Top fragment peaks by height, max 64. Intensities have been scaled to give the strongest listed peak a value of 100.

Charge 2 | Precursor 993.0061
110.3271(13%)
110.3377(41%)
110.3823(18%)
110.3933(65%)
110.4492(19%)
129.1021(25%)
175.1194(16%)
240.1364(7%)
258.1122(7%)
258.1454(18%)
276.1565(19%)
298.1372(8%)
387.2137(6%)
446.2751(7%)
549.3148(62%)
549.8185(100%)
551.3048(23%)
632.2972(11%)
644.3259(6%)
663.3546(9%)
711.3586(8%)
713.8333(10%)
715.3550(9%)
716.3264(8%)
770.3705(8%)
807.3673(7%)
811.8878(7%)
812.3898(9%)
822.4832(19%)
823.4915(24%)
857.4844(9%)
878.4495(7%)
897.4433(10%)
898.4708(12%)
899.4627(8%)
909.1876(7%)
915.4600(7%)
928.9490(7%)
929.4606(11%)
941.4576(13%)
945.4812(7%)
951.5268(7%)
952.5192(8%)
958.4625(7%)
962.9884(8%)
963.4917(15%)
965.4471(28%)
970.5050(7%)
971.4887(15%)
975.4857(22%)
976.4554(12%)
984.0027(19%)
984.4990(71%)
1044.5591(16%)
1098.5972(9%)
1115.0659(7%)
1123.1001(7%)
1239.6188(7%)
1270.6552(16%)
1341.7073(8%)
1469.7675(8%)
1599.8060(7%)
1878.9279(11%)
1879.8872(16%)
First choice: MVREQAPENAHYITIGR
Probability correct: 0.99
Lower-ranked matches: none
PTMs: none
Molecular formula: C85H137N27O26S
Calculated mass: 1983.9949 Da
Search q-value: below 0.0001
Neutral mass: 1983.998 Da
Residues the ladder does not order: M1-R3, P7-E8, N9-H11, T14-G16
Matched peaks:
* 175.1194 = y1
* 387.2137 = b3
* 446.2751 = y4
* 632.2972 = b11++
* 644.3259 = b5
* 713.8333 = b12++
* 715.3550 = b6
* 770.3705 = b13++
* 811.8878 = b14-H2O++
* 812.3898 = b14-NH3++
* 897.4433 = b16-NH3++
* 941.4576 = b8
* 984.0027 = parent-H2O++
* 984.4990 = parent-NH3++
* 1044.5591 = y9
* 1270.6552 = y11
* 1341.7073 = y12
* 1469.7675 = y13

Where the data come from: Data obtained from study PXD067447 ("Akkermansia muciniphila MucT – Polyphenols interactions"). The sample originates from Akkermansia muciniphila ATCC BAA-835. Sample details: strain: MucT (ATCC BAA-835); material: cells; medium: basal medium; treatment: vehicle control; time: 21 h. Proteolysis: trypsin. Peptides were fragmented with HCD and the spectra were recorded on Orbitrap Exploris 480.